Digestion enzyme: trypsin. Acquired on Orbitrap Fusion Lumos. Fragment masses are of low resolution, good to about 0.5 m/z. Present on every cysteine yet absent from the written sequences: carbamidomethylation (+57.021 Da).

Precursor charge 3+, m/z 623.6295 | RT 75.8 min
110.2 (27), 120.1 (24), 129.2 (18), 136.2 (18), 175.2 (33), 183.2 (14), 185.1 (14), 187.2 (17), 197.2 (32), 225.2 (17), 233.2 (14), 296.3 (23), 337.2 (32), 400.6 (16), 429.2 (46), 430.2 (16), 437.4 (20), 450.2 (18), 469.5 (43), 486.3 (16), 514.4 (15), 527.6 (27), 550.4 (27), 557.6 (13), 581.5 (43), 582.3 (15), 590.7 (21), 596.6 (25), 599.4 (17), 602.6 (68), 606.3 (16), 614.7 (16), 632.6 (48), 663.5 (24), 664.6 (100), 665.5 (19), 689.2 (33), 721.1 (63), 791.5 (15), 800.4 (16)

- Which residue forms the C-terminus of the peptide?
  Arginine, written R.

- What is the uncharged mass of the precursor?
  1867.867 Da, calculated as (m/z − 1.00728) × 3.

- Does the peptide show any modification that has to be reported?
  Yes. The peptide carries the following: cyclisation to pyroglutamate on the N-terminus, oxidation on M4 and oxidation on M13.

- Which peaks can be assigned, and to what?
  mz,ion
175.2,y1
550.4,y4
663.5,y5
800.4,y6
469.5,y7++
664.6,y10++
721.1,y11++
225.2,b2
429.2,b4
527.6,b13+++
197.2,a2
514.4,a5
110.2,immonium H
120.1,immonium F
430.2,b4 isotope

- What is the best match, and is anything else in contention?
  [-17.0265]-QIGM[+15.9949]IFQDHHLLM[+15.9949]DR (very high, 99%)

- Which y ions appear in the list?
  y1, y4, y5, y6, y7, y10 and y11.

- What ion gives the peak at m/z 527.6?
  m/z 527.6 is assigned as b13+++, that is, the first 13 residues (QIGMIFQDHHLLM), charge 3+.

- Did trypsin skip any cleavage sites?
  The peptide contains none.